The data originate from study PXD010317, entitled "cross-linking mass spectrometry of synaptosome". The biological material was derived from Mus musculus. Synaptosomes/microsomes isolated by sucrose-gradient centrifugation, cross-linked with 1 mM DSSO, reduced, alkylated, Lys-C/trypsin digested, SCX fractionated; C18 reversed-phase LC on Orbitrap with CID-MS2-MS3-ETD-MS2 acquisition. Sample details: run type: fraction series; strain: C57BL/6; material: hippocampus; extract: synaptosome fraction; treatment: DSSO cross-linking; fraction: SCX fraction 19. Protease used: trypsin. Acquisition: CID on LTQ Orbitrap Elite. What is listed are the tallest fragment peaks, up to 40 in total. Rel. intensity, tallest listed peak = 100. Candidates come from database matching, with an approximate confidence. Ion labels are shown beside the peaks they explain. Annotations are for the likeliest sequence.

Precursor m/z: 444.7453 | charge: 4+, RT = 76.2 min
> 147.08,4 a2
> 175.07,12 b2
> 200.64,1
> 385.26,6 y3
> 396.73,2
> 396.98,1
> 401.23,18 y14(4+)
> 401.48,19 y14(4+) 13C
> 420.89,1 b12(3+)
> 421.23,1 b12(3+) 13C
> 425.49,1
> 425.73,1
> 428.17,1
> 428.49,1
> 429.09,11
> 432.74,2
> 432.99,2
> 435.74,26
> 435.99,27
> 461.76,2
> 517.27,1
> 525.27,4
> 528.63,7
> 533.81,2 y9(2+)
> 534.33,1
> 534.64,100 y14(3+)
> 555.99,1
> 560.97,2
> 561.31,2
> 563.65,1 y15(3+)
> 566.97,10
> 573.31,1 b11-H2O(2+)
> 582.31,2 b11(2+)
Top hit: SSPSHTISRPIPMPIR [highly likely]
Modified residues: none
Chemical formula: C77H130N24O22S
Theoretical neutral mass: 1774.9512 Da
Precursor mass error: +0.5 ppm
Intensity explained: 61%
Bond coverage: 6 of 15
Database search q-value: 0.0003
From protein: Dystrobrevin alpha (Dtna, Q9D2N4)
Protein's organism: Mus musculus